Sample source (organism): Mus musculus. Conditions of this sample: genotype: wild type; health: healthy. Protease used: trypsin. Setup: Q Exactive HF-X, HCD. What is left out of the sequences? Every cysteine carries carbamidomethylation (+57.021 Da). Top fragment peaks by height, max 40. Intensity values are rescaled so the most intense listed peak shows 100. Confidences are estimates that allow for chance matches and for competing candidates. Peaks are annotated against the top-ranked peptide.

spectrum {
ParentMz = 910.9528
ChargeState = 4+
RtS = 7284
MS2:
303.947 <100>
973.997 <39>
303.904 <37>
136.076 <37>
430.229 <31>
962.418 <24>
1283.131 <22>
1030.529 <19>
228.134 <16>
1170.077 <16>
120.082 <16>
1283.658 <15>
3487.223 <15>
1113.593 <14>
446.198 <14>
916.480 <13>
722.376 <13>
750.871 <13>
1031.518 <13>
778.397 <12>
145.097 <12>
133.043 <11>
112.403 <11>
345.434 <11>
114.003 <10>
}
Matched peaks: 120.082 is F immonium | 133.043 is C(cam) immonium | 136.076 is Y immonium | 145.097 is a2 | 228.134 is int. LN | 430.229 is y4 | 778.397 is y13^2 | 916.480 is y15^2 | 962.418 is b9 | 973.997 is y16^2 | 1030.529 is y17^2 | 1031.518 is y26^3 | 1283.131 is y21^2
Rank 1: TACTNTLEALNLDYLDLYLIHWPM(ox)GFKPGEK with an M+1 precursor
Probability: 0.60
Alternatives: TACTNTLEALNLDYLDLYLIHWP(ox)MGFKPGEK with an M+1 precursor (0.20); TACTNTLEALNLDYLDLYLIHWPMGFKP(ox)GEK with an M+1 precursor (0.05)
The site of the modification is ambiguous.